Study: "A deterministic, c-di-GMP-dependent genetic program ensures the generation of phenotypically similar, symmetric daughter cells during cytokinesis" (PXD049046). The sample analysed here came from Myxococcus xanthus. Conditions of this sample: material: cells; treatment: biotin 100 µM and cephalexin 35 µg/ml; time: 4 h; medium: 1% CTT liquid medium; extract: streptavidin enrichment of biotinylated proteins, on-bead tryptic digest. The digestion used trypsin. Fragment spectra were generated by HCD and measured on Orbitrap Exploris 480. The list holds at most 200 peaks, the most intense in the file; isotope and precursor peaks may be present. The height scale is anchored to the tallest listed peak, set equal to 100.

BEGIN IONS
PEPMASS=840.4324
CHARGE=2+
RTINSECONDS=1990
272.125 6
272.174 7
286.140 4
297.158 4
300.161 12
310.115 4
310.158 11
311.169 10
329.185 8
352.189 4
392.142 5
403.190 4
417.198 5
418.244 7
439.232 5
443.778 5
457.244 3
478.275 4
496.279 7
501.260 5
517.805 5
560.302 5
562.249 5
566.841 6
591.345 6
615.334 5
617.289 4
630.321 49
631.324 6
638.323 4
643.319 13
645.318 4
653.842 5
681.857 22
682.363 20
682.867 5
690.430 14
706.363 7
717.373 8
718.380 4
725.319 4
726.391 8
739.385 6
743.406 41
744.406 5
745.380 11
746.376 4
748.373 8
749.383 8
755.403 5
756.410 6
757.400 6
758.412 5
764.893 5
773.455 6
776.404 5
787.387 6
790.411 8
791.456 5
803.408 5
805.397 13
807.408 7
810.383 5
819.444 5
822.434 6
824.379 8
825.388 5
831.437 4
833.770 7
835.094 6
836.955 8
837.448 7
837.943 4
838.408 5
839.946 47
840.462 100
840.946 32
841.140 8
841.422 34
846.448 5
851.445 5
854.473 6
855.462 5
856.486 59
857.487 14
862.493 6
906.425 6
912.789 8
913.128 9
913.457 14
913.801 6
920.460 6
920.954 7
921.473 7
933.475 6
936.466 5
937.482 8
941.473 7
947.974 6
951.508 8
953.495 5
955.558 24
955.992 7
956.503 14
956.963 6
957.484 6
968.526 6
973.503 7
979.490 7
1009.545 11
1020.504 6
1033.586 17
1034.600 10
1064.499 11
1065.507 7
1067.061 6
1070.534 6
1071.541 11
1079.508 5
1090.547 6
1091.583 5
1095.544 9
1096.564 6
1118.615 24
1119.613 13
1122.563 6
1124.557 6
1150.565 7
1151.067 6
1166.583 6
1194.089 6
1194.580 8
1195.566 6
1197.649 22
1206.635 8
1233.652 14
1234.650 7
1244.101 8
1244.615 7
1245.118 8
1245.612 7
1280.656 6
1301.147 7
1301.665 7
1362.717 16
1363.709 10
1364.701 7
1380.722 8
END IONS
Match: GLEFDYVILPDATAR [99%]
Modified residues: none; Calculated monoisotopic mass: 1678.8566 Da; Explained intensity: 29%; Backbone bonds with an ion: 8 of 14; Source protein: DNA 3'-5' helicase II (BHS09_27440, A0AAE6G3R7); Protein positions: 648-662; Taxon: Myxococcus xanthus; Observed mass: 1678.850 Da
Interpreted peaks: 856.486: y8, 630.321: y6, 743.406: y7, 1118.615: y10, 955.558: y9, 681.857: y12-H2O^2, 682.363: y12-H2O^2 iso1, 1362.717: y12-H2O, 1233.652: y11, 857.487: y8 iso1, 1119.613: y10 iso1, 300.161: b3, 1363.709: y12-H2O iso1, 1380.722: y12, 726.391: y7-NH3, 937.482: b8, 824.379: b7, 1234.650: y11 iso1, 418.244: y4, 1364.701: y12-H2O iso2, 631.324: y6 iso1, 803.408: y14-NH3^2, 744.406: y7 iso1, 562.249: b5, 825.388: b7 iso1, 682.867: y12-H2O^2 iso2, 831.437: precursor-H2O^2, 725.319: b6, 478.275: y9^2